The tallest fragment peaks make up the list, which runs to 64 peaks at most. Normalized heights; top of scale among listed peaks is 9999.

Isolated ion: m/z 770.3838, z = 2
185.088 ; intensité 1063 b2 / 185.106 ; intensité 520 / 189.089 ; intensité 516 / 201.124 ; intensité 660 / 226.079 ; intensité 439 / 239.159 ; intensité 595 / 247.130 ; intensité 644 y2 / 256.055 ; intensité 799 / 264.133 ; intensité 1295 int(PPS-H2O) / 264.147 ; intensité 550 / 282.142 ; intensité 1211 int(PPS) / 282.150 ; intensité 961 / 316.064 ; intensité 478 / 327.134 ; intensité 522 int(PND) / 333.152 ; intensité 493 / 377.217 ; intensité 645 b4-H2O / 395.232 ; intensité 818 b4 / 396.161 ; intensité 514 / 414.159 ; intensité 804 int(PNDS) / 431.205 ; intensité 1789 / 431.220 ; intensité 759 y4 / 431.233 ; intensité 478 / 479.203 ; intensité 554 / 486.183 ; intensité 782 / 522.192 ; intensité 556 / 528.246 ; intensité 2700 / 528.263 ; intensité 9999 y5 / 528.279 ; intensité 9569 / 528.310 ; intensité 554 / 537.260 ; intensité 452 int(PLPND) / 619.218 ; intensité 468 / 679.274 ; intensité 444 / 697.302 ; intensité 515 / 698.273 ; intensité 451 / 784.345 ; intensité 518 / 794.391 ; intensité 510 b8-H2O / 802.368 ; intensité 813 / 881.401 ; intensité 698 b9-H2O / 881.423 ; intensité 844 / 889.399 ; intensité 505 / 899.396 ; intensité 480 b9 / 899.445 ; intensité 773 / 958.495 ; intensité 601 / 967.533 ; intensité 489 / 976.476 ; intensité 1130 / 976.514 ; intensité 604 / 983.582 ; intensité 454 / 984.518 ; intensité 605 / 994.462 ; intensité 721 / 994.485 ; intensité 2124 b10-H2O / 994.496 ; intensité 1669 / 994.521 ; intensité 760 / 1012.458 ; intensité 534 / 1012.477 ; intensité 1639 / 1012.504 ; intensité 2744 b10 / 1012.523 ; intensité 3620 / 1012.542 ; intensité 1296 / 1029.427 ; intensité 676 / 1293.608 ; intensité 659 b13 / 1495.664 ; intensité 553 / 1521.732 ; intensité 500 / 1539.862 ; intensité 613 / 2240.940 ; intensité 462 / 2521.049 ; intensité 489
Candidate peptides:
- SPLPNDSTSLPPSLD (confidence 85%)
- SPPLNDSTSLPPSLD (confidence 5%)
The order of two neighbouring residues is in doubt.
PTMs: none
Formula: C66H106N16O26
Calculated monoisotopic mass: 1538.7464 Da
Precursor error: +4.3 ppm
Share of listed intensity explained: 35%
Cleavages seen: 6 of 14
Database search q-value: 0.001
Protein match: Protein EVI2B (EVI2B, P34910)
Protein positions: 364-378
Observed mass: 1538.753 Da

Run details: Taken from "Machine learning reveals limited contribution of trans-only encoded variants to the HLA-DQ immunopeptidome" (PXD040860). The sample derives from Homo sapiens. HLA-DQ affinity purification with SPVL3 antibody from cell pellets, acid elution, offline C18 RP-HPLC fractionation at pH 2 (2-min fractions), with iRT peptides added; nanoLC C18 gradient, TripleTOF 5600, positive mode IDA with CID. Sample conditions: run type: fraction series; strain: IHW09060; material: HLA-homozygous B lymphoblastoid cells; medium: RPMI with 15% fetal bovine serum and sodium pyruvate; extract: HLA-DQ-bound peptides (SPVL3 antibody affinity eluate); fraction: RP-HPLC fraction 20. There was no protease digestion in this experiment. Acquired on TripleTOF 5600.